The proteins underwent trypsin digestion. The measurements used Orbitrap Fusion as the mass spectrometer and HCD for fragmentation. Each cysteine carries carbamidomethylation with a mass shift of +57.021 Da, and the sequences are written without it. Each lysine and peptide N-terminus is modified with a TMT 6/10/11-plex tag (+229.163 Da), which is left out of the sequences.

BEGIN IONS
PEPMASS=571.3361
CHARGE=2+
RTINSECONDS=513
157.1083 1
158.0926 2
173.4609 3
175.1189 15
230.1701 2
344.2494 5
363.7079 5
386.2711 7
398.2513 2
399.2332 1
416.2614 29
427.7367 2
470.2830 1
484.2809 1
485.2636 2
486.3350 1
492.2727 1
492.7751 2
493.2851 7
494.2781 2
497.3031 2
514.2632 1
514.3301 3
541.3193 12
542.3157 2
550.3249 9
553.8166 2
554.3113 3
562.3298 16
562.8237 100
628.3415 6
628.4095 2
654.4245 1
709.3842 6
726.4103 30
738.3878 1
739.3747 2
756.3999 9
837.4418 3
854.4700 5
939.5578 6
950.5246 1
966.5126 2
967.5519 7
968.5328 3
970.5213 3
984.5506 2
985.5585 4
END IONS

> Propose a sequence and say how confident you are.
RQPDQIR
Confidence: firm, 98%
Alternatives: nothing close

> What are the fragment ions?
- 562.8237: precursor-NH3++
- 726.4103: b4+
- 416.2614: y3+
- 562.3298: precursor-H2O++
- 175.1189: y1+
- 756.3999: y6+
- 386.2711: b1+
- 967.5519: b6+
- 628.3415: y5+
- 939.5578: a6+
- 709.3842: b4-NH3+
- 363.7079: b4++
- 854.4700: b5+
- 837.4418: b5-NH3+
- 514.3301: b2+
- 230.1701: intact tag
- 497.3031: b2-NH3+
- 739.3747: y6-NH3+
- 158.0926: y1-NH3+
- 427.7367: b5++
- 398.2513: y3-H2O+
- 399.2332: y3-NH3+
- 950.5246: b6-NH3+
- 738.3878: y6-H2O+
- 514.2632: y4-NH3+
- 157.1083: y1-H2O+
- 484.2809: b6++
- 486.3350: a2+

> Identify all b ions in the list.
b1, b2, b4, b5 and b6.

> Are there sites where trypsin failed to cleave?
Yes; the enzyme missed 1, after R1.